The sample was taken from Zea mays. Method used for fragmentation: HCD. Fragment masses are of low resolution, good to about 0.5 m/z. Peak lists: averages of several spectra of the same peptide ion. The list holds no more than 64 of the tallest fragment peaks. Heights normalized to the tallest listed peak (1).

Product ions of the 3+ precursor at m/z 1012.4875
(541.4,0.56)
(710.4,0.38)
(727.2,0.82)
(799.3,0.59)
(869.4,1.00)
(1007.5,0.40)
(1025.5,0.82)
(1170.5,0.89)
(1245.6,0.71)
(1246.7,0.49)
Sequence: KLDALEIELGYYEEQATEAAAAEENHK
Est. probability: 60%
Assigned peaks:
m/z 869.4: y8
m/z 1170.5: y11
m/z 727.2: y6
m/z 1025.5: b9
m/z 1245.6: b11
m/z 541.4: b5
m/z 1246.7: b11 isotope
m/z 1007.5: b9-18